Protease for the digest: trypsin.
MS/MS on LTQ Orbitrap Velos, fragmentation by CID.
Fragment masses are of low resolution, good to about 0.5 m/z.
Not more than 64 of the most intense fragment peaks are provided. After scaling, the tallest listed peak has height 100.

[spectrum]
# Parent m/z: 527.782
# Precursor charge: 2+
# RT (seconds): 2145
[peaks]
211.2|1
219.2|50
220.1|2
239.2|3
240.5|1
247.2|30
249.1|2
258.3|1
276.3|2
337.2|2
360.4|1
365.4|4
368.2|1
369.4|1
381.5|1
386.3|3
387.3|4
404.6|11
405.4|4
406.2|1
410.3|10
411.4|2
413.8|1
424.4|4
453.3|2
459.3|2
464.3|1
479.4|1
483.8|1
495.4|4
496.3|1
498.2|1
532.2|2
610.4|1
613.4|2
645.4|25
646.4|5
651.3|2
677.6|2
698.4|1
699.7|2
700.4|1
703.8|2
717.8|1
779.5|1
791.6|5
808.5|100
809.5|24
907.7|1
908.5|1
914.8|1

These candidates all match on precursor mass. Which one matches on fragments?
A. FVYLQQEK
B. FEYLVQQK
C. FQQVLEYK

A.

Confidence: 99%
Fragment ions:
a2 219.2
b2 247.2
y2 276.3
y3-H2O 386.3
y3-NH3 387.3
y3 or y6(2+) 404.6
b3 410.3
b3 M+1 411.4
a4 495.4
y4 532.2
y5 645.4
y5 M+1 646.4
y6-NH3 791.6
y6 808.5
y6 M+1 809.5